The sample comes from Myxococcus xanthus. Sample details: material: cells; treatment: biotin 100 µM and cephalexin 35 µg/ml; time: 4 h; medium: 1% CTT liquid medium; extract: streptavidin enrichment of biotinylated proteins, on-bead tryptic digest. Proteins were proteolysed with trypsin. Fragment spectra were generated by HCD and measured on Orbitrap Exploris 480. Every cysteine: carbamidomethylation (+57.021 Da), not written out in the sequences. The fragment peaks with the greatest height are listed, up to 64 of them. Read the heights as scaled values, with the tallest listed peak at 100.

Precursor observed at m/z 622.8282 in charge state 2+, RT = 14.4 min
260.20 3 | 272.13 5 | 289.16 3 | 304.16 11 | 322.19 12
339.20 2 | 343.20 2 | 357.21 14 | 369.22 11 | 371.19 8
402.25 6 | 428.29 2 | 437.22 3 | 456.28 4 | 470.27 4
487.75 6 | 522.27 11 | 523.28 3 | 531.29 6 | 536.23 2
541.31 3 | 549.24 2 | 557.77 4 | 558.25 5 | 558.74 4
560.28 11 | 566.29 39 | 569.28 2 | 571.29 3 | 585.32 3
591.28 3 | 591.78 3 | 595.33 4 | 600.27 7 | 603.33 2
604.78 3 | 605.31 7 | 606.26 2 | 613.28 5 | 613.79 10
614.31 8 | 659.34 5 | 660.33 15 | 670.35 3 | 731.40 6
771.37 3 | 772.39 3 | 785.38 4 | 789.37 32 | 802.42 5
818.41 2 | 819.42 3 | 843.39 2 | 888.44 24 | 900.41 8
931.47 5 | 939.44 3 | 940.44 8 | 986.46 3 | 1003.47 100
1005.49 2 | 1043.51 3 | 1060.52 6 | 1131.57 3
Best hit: LKDVEEELNR - 99%
Modifications: none
Formula: C52H89N15O20
Precursor mass error: +0.8 ppm
Backbone bonds with an ion: 8 of 9
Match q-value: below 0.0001
Protein's organism: Myxococcus xanthus
Matched peaks: 1003.47: y8, 566.29: y9++, 789.37: y6, 888.44: y7, 660.33: y5, 357.21: b3, 614.31: precursor-NH3++, 531.29: y4, 402.25: y3, 456.28: b4, 557.77: y9-NH3++, 289.16: y2, 1131.57: y9, 771.37: y6-H2O, 585.32: b5, 339.20: b3-H2O, 343.20: int. KDV, 428.29: a4